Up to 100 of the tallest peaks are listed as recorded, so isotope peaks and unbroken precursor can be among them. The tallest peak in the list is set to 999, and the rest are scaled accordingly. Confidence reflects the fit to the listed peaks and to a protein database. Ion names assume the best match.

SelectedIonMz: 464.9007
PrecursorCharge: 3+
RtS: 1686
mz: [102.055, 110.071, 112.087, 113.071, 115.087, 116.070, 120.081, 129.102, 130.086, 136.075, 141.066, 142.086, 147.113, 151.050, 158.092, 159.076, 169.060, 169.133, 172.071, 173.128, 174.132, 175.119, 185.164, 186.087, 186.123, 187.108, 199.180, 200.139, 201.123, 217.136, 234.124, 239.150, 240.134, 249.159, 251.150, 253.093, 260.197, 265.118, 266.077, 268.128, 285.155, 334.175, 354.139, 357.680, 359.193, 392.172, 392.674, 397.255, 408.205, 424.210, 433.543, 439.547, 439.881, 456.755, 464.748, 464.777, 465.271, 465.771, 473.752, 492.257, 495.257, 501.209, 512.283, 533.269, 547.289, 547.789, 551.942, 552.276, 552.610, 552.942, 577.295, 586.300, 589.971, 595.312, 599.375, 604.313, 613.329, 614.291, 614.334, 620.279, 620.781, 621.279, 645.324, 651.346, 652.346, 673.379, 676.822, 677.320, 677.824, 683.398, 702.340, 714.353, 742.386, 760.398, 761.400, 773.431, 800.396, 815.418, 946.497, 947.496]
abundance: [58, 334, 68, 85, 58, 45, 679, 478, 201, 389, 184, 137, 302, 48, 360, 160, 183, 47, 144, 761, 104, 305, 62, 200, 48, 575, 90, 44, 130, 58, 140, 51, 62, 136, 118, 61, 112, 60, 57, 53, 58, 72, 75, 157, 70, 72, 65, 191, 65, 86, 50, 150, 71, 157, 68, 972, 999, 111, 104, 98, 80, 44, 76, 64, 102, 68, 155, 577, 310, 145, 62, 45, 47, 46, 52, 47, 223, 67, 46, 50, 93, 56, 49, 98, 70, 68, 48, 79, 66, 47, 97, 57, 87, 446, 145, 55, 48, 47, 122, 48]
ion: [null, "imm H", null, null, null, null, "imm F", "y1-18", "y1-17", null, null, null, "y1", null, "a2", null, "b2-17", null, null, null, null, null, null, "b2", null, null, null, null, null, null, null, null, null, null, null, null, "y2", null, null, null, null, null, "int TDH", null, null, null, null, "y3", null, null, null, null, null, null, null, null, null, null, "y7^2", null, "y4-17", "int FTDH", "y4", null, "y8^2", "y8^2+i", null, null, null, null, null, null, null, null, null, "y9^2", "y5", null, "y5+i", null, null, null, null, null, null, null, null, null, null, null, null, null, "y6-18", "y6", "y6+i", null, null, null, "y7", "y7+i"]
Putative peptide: NANFK[Carboxymethyl]FTDHLK (confidence 75%)

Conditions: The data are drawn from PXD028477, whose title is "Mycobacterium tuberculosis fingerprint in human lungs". Species in the dataset: Homo sapiens and Mycobacterium tuberculosis H37Rv. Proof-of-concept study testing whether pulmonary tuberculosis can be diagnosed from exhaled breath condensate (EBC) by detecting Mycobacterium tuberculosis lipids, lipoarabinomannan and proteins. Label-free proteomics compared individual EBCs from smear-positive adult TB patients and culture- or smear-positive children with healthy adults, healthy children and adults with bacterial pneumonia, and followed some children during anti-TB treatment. Digestion: trypsin. Instrument for these spectra: Q Exactive HF-X.